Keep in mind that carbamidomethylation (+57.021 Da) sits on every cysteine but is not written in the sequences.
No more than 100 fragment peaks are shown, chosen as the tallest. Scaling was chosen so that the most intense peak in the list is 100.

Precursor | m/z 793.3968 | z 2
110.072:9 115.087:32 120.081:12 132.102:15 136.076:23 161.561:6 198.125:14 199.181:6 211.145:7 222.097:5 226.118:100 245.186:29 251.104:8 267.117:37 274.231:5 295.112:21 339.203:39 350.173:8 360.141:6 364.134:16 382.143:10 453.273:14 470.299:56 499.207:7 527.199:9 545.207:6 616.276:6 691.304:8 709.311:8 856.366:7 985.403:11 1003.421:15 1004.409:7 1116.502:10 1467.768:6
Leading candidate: MYSYVTEELPQLI (prob. 99%)
Mods: none
Elemental formula: C73H112N14O23S
Monoisotopic mass: 1584.7745 Da
Error: +2.8 ppm
Intensity explained: 80%
Bonds covered: 7 of 12
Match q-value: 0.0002
Source protein: S-formylglutathione hydrolase (ESD, P10768)
Residues: 120-132
Cleavage: one end was not made by the enzyme
Order not shown by the fragments: M1-Y2, V5-E8, P10-Q11
Peak assignments: 132.102 -> y1+, 136.076 -> Y immonium, 198.125 -> int(PQ-CO), 211.145 -> int(LP), 226.118 -> int(PQ), 245.186 -> y2+, 251.104 -> int(YS), 267.117 -> a2+, 295.112 -> b2+, 339.203 -> int(LPQ), 350.173 -> int(SYV), 360.141 -> int(TEE), 364.134 -> b3-H2O+, 382.143 -> b3+, 453.273 -> y4-NH3+, 470.299 -> y4+, 527.199 -> b4-H2O+, 545.207 -> b4+, 856.366 -> b7-H2O+, 985.403 -> b8-H2O+, 1003.421 -> b8+, 1116.502 -> b9+

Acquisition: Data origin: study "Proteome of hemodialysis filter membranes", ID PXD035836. The sample was taken from Homo sapiens. Conditions of this sample: material: hemodialysis membrane eluate; clinical group: end stage renal disease; treatment: hemodialysis; extract: chaotropic buffer elution; time: day 5; method: Orbitrap Exploris 480 with FAIMS. The sample was digested using trypsin. Peptides were fragmented with HCD.